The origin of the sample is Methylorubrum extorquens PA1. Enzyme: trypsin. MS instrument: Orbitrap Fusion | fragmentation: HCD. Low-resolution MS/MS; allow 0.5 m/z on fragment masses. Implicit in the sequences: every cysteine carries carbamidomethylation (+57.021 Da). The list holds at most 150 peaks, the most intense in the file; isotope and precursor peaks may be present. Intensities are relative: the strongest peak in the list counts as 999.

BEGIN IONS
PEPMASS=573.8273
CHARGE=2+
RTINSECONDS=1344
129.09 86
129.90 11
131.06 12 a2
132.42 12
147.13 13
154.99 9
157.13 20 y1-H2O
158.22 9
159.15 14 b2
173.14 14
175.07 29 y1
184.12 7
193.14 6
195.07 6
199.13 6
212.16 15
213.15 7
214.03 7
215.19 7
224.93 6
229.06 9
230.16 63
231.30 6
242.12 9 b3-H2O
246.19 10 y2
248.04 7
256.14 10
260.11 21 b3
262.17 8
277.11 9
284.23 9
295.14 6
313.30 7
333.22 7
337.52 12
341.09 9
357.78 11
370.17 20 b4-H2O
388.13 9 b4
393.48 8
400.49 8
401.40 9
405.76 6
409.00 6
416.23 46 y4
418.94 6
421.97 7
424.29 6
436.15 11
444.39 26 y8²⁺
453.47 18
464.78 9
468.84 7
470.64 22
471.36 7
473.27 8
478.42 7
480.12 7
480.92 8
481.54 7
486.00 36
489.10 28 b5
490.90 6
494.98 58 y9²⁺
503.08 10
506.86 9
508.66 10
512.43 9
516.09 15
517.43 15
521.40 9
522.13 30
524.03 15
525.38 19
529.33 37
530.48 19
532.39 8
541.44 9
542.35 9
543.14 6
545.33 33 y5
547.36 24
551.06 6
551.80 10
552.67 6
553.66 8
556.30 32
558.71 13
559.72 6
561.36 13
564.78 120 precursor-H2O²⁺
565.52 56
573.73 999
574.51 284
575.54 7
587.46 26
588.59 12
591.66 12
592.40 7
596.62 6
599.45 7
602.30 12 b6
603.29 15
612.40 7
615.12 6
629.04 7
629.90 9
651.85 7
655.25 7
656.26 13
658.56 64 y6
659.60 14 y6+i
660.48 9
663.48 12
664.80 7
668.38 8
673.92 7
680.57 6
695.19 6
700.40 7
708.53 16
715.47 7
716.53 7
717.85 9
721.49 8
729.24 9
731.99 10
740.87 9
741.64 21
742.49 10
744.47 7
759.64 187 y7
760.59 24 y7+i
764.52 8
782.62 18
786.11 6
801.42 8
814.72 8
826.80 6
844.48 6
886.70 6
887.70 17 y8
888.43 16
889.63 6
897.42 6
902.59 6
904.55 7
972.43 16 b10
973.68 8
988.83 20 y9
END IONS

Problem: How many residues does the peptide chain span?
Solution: A total of 11 residues.

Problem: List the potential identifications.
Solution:
* SATKTLEAVAR - 0.99

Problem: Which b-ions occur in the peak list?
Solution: b2, b3, b4, b5, b6 and b10.